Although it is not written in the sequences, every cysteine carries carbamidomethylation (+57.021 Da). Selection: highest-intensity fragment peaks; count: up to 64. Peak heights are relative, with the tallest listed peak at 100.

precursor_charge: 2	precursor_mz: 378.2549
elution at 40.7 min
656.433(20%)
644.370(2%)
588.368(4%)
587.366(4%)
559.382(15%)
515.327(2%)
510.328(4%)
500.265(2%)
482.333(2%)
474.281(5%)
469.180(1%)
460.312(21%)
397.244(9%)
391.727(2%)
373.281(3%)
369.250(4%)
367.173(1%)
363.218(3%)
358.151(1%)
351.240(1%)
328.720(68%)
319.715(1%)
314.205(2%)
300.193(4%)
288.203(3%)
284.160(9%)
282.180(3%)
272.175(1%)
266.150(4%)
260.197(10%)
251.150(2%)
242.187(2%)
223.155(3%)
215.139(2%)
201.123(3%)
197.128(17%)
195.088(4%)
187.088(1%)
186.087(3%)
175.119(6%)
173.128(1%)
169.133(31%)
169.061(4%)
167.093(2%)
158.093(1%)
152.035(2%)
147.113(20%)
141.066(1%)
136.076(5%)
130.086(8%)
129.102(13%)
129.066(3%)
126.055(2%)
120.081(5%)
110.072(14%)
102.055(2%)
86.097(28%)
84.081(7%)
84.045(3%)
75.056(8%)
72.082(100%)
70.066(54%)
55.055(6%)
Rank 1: VPVSILK 98%
Matched intensity: 80%
Observed mass: 754.495 Da
Order not fixed by the main ion series: none
Interpreted peaks: immonium P (70.07), immonium V (72.08), immonium K-NH3 (84.08), immonium L/I (86.10), y1-H2O (129.10), y1-NH3 (130.09), y1 (147.11), a2 (169.13), int(SI-CO) (173.13), b2 (197.13), int(SI) (201.12), y2-H2O (242.19), y2 (260.20), int(PVS-H2O) (266.15), int(VSI-H2O) (282.18), int(PVS) (284.16), int(VSI) (300.19), int(SIL) (314.21), y6-H2O++ (319.72), y6++ (328.72), p-H2O++ (369.25), y3 (373.28), int(PVSI) (397.24), y4 (460.31), int(PVSIL) (510.33), y5 (559.38), y6 (656.43)

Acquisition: Sample from Myxococcus xanthus DK 1622. Sample conditions: strain: DK1622 derivative. Protease for the digest: trypsin. Spectra were acquired on Q Exactive.